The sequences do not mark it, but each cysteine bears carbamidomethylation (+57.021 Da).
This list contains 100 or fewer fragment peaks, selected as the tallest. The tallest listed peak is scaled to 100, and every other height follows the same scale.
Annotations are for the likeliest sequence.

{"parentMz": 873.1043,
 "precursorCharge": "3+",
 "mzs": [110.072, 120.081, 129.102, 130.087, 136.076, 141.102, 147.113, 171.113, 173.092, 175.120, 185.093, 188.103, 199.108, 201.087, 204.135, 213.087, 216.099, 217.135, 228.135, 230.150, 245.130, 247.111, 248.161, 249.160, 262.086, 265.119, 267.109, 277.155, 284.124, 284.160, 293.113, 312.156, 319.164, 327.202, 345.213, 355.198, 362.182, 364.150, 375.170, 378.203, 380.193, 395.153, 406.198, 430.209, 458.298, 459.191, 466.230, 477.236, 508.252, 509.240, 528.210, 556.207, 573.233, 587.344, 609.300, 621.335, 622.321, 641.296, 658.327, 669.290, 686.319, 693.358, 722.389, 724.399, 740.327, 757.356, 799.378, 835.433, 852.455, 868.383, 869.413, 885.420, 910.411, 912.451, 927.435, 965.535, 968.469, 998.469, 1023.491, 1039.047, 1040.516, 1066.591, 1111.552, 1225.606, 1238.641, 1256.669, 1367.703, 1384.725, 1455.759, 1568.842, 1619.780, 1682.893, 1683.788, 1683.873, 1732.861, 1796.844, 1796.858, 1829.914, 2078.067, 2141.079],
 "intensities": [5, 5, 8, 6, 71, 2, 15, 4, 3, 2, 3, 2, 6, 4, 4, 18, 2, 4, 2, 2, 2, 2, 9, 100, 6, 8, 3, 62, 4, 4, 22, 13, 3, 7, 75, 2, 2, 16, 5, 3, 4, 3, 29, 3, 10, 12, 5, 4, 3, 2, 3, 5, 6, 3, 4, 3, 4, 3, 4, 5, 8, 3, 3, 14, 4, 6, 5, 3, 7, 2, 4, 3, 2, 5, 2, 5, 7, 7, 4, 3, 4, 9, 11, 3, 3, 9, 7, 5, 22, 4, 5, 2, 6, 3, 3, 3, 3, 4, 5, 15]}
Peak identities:
147.113,y1+
248.161,y2+
345.213,y3+
458.298,y4+
587.344,y5+
724.399,y6+
852.455,y7+
965.535,y8+
1066.591,y9+
1256.669,y10+
1384.725,y11+
1455.759,y12+
1568.842,y13+
1682.893,y14+
1829.914,y15+
2141.079,y18+
277.155,b2+
406.198,b3+
477.236,b4+
129.102,y1-H2O+
130.087,y1-NH3+
230.150,y2-H2O+
327.202,y3-H2O+
835.433,y7-NH3+
1367.703,y11-NH3+
249.160,a2+
378.203,a3+
171.113,int(PT-CO)
173.092,int(EA-CO)
185.093,int(PD-CO)
199.108,int(PT)
201.087,int(EA)
213.087,int(PD)
228.135,int(NL)
247.111,int(VM(ox))
262.086,int(M(ox)N)
265.119,int(YE-CO)
267.109,int(HE)
284.124,int(APD)
293.113,int(YE)
312.156,int(PDV)
362.182,int(HEI-H2O)
364.150,int(YEA)
375.170,int(M(ox)NL)
380.193,int(HEI)
459.191,int(PDVM(ox))
508.252,int(LQHE)
573.233,int(PDVM(ox)N)
686.319,int(PDVM(ox)NL)
110.072,imm. H
136.076,imm. Y
Best candidate: IYEAPDVM(ox)NLAQW(kyn)TLQHEIPTK (confidence 0.90)
PTMs: oxidation on M8 and oxidation to kynurenine on W13
Formula: C117H181N29O37S
Backbone bonds with an ion: 18 of 21
Measured neutral mass: 2616.291 Da
Residues the ladder does not order: I1-Y2, P5-V7

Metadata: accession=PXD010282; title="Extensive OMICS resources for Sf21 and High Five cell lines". Organisms in this study: Spodoptera frugiperda and Trichoplusia ni. Recorded for this sample: strain: Sf21; material: cells; extract: tryptic peptides, high pH reversed-phase prefractionated; method: MaxQuant Andromeda peak list, HCD FTMS. The enzyme used for digestion was trypsin. These are deconvoluted peaks, so an ion of higher charge, the precursor included, can appear at its 1+ m/z.